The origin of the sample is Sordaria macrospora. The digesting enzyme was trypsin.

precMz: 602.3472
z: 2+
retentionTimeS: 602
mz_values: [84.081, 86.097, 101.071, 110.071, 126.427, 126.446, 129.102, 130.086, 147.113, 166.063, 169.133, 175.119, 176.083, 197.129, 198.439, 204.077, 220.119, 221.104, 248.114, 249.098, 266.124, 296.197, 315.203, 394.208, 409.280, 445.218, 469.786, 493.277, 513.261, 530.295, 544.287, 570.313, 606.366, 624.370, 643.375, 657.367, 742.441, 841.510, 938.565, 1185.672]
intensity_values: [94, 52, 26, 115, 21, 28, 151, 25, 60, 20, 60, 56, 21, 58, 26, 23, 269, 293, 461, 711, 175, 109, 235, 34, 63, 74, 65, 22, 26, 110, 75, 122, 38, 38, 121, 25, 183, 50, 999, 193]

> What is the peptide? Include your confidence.
QHPVVISQPAK
Chance of being right: 99%
Lower-ranked matches: -

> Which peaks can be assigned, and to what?
84.081 [imm(K-NH3)] | 86.097 [imm(L/I)] | 101.071 [a1] | 110.071 [imm(H)] | 129.102 [y1-H2O] | 130.086 [y1-NH3] | 147.113 [y1] | 169.133 [int(PV-CO)] | 197.129 [int(PV)] | 248.114 [b2-H2O] | 249.098 [b2-NH3] | 266.124 [b2] | 296.197 [int(PVV)] | 315.203 [y3] | 409.280 [int(PVVI)] | 445.218 [b4-NH3] | 469.786 [y9(2+)] | 513.261 [y5-NH3] | 530.295 [y5] | 544.287 [b5-NH3] | 624.370 [int(PVVISQ)] | 643.375 [y6] | 657.367 [b6-NH3] | 742.441 [y7] | 841.510 [y8] | 938.565 [y9]

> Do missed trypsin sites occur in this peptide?
No missed cleavages.

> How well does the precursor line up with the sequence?
Calculated m/z 602.3459 implies an error of +2.2 ppm.